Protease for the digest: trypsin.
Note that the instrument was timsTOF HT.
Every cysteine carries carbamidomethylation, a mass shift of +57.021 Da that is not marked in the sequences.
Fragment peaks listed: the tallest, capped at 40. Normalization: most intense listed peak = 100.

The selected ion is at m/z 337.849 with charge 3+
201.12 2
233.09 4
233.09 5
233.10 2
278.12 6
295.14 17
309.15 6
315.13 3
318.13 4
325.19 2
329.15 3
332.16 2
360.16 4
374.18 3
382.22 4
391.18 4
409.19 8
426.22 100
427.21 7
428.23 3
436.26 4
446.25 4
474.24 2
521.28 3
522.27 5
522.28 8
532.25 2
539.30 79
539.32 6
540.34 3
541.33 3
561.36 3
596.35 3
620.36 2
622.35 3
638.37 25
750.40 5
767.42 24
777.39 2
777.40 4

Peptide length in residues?
It has 9 residues.

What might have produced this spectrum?
LMEVLGGHR (prob. 99%)

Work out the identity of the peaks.
y4 = 426.22; y5 = 539.30; y6 = 638.37; y7 = 767.42; b3 = 374.18; y5-NH3 = 522.28; y7-NH3 = 750.40; int. MEV = 360.16

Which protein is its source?
Crotonobetainyl-CoA reductase (NEF87_001191, A0ABY6HN16), residues 414 to 422.

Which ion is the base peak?
The peak at m/z 426.22 is assigned to y4, which represents the last 4 residues (GGHR), charge 1+.